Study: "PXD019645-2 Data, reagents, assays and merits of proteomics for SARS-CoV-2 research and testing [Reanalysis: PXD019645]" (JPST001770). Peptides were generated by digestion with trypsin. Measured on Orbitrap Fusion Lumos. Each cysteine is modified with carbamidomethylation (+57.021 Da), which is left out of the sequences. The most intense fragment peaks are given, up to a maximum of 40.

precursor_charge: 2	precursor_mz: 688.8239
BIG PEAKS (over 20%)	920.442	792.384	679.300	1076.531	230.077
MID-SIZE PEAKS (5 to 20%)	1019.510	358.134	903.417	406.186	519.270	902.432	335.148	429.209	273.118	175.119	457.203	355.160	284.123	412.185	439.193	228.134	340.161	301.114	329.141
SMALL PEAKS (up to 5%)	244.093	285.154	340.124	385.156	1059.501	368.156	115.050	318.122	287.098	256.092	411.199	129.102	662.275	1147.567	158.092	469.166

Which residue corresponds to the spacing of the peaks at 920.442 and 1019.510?
Peak-to-peak difference 99.068; matches valine (V), residue mass 99.068.

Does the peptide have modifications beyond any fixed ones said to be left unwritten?
No, none.

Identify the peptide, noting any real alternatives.
1) GGDAGVQICLACR [confident]

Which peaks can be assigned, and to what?
115.050  b2+
158.092  y1-NH3+
175.119  y1+
228.134  internal VQ
230.077  b3+
244.093  internal GDA
273.118  a4+
285.154  internal GVQ
301.114  b4+
318.122  y2-NH3+
335.148  y2+
340.124  b5-H2O+
358.134  b5+
406.186  y3+
429.209  a6+
439.193  b6-H2O+
457.203  b6+
519.270  y4+
662.275  y5-NH3+
679.300  y5+
792.384  y6+
903.417  y7-NH3+
920.442  y7+
1019.510  y8+
1059.501  y9-NH3+
1076.531  y9+
1147.567  y10+

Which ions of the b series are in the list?
b2, b3, b4, b5 and b6.

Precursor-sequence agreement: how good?
Theoretical m/z 688.8241; mass error -0.3 ppm.